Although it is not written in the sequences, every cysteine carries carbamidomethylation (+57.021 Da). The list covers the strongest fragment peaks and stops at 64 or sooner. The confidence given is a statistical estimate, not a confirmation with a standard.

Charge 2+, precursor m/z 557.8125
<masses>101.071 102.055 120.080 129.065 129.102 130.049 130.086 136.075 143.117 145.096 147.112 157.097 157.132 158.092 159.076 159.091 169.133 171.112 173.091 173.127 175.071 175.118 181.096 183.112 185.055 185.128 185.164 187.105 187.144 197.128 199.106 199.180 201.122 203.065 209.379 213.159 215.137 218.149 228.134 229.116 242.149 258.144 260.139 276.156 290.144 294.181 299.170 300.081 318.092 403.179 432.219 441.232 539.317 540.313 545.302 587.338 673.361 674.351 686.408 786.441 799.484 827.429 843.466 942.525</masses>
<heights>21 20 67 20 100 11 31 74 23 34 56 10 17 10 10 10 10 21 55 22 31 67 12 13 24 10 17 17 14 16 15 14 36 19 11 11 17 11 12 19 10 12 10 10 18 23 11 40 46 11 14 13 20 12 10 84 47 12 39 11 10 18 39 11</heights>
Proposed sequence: SIAGVAAQEIR (prob. 0.90)
Mods: none
Chemical formula: C47H83N15O16
Precursor error: -3.4 ppm
Intensity explained: 17%
Bonds covered: 6 of 10
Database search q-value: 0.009
Neutral mass: 1113.610 Da
Fragment assignments:
mz,ion
175.12,y1
843.47,y8
201.12,b2
173.13,a2
101.07,Imm-Q
102.06,Imm-E
827.43,b9
183.11,b2-H2O
786.44,y7
158.09,y1-NH3
545.30,y4

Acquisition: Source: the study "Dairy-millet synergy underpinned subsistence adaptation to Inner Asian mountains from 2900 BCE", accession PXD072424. Origin (species): Homo sapiens. The sample: material: dental calculus; extract: EDTA demineralization, FASP tryptic digest. Peptides were produced with trypsin as the protease. Data were collected on Q Exactive HF.